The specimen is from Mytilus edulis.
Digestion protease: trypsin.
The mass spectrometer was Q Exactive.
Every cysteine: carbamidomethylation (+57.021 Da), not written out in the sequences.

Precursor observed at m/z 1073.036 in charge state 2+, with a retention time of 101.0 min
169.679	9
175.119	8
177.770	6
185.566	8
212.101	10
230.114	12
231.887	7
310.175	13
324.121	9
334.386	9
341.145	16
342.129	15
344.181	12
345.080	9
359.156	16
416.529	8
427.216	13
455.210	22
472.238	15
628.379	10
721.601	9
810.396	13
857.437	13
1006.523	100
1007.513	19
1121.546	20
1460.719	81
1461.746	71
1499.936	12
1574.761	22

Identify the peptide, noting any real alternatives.
QTEIVNPLEDPVTGDQVYK [99%]

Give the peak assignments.
310.175 -> y2 +YK; 810.396 -> y7; 1006.523 -> y9 +PV; 1121.546 -> y10 +D; 1460.719 -> y13 +PLE; 1574.761 -> y14 +N; 230.114 -> b2 +QT; 359.156 -> b3 +E; 472.238 -> b4 +I; 212.101 -> b2-H2O; 341.145 -> b3-H2O; 342.129 -> b3-NH3; 455.210 -> b4-NH3; 1007.513 -> b9-NH3; 344.181 -> internal TEI

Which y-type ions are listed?
y2, y7, y9, y10, y13 and y14.

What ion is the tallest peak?
m/z 1006.523 is identified as y9, representing the last 9 residues (PVTGDQVYK), charge 1+.